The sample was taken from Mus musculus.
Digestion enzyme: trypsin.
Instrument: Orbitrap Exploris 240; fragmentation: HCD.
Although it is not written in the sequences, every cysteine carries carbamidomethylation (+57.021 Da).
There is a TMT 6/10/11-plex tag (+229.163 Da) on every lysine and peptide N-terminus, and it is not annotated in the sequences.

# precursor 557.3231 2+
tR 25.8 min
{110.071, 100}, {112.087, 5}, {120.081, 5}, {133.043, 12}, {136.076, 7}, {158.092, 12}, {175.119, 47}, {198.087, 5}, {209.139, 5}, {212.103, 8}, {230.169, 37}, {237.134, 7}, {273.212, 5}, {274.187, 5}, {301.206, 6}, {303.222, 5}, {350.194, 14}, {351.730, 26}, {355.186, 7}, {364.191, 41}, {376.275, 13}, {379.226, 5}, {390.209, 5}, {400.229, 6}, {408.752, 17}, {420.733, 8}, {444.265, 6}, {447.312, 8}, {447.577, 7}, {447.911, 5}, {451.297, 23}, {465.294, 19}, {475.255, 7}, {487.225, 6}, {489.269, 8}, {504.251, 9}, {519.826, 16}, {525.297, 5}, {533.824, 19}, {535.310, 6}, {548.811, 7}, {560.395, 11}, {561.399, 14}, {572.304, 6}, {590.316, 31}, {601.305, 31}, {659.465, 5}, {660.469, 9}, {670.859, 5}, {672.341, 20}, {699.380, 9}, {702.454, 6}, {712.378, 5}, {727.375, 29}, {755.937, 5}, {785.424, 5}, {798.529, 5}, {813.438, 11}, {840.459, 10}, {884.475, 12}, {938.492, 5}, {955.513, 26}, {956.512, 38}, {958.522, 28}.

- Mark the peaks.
  175.119: y1 | 274.187: y2 | 813.438: y7 | 301.206: b1 | 489.269: b3 | 590.316: b4 | 727.375: b5 | 364.191: b5++ | 840.459: b6 | 420.733: b6++ | 158.092: y1-NH3 | 572.304: b4-H2O | 355.186: b5-H2O++ | 273.212: a1 | 699.380: a5 | 548.811: parent-NH3++ | 110.071: H immonium | 112.087: R-NH3 immonium | 230.169: cleaved tag

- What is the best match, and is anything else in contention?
  AGMTHIVR
Chance of being right: 99%
Other possibilities: none

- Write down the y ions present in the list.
  y1, y2 and y7.

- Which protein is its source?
  Large ribosomal subunit protein uL3 (Rpl3, P27659), residues 51 to 58.

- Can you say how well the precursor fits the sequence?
  Since the calculated m/z is 557.3236, the error works out to -1.0 ppm.

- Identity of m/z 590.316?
  The signal at m/z 590.316 is annotated b4: the first 4 residues (AGMT), charge 1+.